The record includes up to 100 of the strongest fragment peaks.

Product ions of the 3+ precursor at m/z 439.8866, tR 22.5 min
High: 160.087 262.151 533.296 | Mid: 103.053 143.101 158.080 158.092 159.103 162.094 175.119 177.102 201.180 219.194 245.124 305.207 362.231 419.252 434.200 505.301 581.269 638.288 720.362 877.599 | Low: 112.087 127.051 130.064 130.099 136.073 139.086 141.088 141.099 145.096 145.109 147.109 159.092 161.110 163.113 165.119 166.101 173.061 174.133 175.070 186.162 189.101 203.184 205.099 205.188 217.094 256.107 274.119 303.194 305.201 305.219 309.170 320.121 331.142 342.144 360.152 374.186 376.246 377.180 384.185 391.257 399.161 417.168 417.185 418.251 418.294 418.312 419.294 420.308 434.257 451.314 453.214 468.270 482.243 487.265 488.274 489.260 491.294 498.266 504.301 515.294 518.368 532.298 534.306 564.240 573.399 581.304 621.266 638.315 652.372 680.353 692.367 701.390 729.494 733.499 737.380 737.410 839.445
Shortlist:
1. [iTRAQ8plex]-GGNFGFGDSR (very strong, 99%)
PTMs: an iTRAQ 8-plex tag on the N-terminus
Error: -2.8 ppm
Matched intensity: 47%
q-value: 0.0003
Measured neutral mass: 1316.638 Da
Ion assignments: 112.087: imm(R-17); 158.092: y1-17; 175.119: y1; 177.102: internal FG-28; 205.099: internal FG; 245.124: y2-17; 262.151: y2; 360.152: y3-17; 362.231: b1; 377.180: y3; 391.257: a2; 417.168: y4-17; 419.252: b2; 434.200: y4; 505.301: a3; 515.294: b3-18; 533.296: b3; 564.240: y5-17; 581.269: y5; 621.266: y6-17; 638.288: y6; 720.362: b5-17; 737.380: b5

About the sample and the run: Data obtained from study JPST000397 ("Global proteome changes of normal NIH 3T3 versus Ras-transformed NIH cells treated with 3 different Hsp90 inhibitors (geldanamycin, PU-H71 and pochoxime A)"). The sample is from Mus musculus. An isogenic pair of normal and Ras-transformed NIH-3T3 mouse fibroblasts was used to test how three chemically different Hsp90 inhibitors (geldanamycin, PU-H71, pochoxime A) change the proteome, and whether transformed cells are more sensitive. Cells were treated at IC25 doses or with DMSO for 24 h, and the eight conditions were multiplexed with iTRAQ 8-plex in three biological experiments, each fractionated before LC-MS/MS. Conditions of this sample: material: cultured fibroblast cells; time: 24 h treatment; medium: DMEM with 10% fetal bovine serum; mixed in run: normal NIH-3T3 and Ras-transformed NIH-3T3 cells treated with vehicle (DMSO), geldanamycin, PU-H71 or pochoxime A. Proteins were subjected to digestion with trypsin. For these measurements the instrument was TripleTOF 5600.